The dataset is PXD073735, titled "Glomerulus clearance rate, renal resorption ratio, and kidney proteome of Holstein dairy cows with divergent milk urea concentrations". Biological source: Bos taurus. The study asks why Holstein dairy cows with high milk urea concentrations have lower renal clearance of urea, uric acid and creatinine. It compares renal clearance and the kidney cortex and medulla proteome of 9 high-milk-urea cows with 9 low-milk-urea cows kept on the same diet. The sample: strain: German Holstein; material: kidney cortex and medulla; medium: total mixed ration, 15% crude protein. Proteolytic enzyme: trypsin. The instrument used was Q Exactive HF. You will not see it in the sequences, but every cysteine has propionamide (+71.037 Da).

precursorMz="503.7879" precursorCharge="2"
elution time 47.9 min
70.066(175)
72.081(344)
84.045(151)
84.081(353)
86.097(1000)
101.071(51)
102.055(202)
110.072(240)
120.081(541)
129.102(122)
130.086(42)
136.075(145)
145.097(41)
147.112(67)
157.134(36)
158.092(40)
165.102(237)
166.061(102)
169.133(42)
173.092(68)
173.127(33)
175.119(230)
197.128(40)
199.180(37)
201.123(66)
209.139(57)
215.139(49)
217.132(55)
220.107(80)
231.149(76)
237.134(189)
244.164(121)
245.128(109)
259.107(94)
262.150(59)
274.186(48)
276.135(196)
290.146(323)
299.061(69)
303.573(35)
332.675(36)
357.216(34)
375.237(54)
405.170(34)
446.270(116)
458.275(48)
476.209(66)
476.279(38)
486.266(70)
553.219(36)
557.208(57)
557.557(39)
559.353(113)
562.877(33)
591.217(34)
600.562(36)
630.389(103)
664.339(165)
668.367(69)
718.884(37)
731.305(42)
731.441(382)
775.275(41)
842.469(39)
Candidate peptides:
#1 FQTALALSR (99%)
Mods: none | Molecular formula: C45H75N13O13 | Calculated mass: 1005.5607 Da | Matched intensity: 46% | Bond coverage: 7 of 8 | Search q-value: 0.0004 | From protein: KIF-binding protein (KIFBP, Q3SYS9) | Species: Bos taurus | Precursor neutral mass: 1005.561 Da
Peak identities: y1 = 175.12, y2 = 262.15, y3 = 375.24, y4 = 446.27, y5 = 559.35, y6 = 630.39, y7 = 731.44, b2 = 276.14, y1-NH3 = 158.09, y2-NH3 = 245.13, y7-H2O++ = 357.22, y8-NH3 = 842.47, b2-NH3 = 259.11, internal TA-CO = 145.10, internal TA = 173.09, internal LS-CO = 173.13, internal LS = 201.12, imm(Q-NH3) = 84.05, imm(L/I) = 86.10, imm(Q) = 101.07, imm(F) = 120.08